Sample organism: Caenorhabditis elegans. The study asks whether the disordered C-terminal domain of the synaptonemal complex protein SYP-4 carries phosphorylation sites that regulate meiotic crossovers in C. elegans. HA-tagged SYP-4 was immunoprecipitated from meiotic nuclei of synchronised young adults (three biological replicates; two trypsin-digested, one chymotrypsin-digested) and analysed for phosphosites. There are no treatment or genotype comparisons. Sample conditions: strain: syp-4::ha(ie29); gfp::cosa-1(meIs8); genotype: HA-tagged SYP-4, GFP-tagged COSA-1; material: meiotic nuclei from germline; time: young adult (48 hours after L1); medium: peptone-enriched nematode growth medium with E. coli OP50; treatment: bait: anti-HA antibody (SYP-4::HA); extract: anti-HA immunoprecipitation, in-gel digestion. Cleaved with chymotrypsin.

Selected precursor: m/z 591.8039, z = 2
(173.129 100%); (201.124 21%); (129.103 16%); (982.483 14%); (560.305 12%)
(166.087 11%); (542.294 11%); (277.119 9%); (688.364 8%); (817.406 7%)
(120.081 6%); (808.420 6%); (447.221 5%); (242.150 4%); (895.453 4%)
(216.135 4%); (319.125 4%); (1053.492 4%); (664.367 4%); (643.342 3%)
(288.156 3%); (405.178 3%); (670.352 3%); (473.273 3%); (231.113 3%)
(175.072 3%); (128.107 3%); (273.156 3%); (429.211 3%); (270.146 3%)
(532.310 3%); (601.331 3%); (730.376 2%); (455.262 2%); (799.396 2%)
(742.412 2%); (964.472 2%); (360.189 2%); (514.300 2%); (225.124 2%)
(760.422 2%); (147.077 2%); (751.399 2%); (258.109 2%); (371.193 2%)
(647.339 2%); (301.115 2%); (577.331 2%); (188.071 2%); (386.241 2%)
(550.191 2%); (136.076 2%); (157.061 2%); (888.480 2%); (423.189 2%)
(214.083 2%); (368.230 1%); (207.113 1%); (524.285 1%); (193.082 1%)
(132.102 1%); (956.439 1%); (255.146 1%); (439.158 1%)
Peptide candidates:
- SISSGSKLQEF	99%
Modified residues: none | Elemental formula: C51H83N13O19 | Calculated mass: 1181.5928 Da | Bonds covered: 9 of 10 | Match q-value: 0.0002 | Taxon: Caenorhabditis elegans | Precursor neutral mass: 1181.593 Da | Order not fixed by the main ion series: S1-I2
Matched peaks: Imm-F (120.081); int(SS-CO) (147.077); int(SS-H2O) (157.061); y1 (166.087); a2 (173.129); int(SS) (175.072); b2 (201.124); int(SK) (216.135); int(LQ) (242.150); int(GSK-H2O) (255.146); int(QE) (258.109); b3-H2O (270.146); int(GSK) (273.156); y2-H2O (277.119); b3 (288.156); int(SSGS) (319.125); int(SGSK) (360.189); int(LQE) (371.193); int(GSKL) (386.241); y3-H2O (405.178); y3 (423.189); b7 (647.339); y5 (664.367); b8-H2O (742.412); y6 (751.399); b8 (760.422); y7 (808.420); b9 (888.480); y8 (895.453); y9-H2O (964.472); y9 (982.483)